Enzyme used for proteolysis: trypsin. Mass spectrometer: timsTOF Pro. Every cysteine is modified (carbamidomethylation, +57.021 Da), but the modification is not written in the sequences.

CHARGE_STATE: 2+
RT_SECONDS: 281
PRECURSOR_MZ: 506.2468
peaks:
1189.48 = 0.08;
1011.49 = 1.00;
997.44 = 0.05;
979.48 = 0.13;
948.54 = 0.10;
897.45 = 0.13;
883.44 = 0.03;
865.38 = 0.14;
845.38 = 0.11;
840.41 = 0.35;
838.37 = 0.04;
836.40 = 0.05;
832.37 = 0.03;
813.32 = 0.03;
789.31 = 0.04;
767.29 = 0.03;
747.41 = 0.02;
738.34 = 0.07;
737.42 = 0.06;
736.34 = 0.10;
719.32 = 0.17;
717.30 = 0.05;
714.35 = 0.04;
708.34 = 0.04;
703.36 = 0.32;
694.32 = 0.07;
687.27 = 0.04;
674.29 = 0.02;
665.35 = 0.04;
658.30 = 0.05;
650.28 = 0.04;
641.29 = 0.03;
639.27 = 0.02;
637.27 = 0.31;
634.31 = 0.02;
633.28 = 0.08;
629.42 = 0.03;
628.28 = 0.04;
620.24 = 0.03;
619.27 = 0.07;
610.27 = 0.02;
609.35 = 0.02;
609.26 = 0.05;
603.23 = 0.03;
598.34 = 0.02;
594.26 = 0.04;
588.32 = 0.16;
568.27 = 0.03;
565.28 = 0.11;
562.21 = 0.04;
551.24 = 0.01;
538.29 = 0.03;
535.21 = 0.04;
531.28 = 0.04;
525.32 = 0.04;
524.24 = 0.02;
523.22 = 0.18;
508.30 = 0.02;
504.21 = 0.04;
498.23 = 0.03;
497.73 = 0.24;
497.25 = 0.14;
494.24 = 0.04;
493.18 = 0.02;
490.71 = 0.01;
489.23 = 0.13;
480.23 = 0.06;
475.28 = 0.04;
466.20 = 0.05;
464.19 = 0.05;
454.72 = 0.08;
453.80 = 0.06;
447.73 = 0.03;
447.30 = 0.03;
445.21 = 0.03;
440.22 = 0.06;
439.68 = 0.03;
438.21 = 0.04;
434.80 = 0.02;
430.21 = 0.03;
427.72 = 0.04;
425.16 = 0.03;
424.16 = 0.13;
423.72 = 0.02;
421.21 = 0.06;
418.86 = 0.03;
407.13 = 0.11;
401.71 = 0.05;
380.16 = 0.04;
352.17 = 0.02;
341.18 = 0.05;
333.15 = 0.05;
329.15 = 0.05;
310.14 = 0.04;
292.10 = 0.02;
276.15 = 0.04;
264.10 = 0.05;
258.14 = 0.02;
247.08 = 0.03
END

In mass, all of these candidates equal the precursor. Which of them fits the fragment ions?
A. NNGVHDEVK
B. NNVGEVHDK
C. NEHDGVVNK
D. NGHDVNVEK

D
b and y ion matches: 3 for A, 2 for B, 2 for C and 10 for D.

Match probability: 99%
Peak identities: {"y2": 276.15, "b3-NH3": 292.10, "b6-H2O 2+": 310.14, "b4-NH3": 407.13, "b4": 424.16, "y8-H2O 2+": 440.22, "HDVN internal": 466.20, "prec-H2O 2+": 497.25, "prec-NH3 2+": 497.73, "b5": 523.22, "y5": 588.32, "b6-NH3": 620.24, "b6": 637.27, "y6": 703.36, "a7": 708.34, "b7-NH3": 719.32, "b7": 736.34, "y7": 840.41, "b8": 865.38, "y8": 897.45, "prec": 1011.49}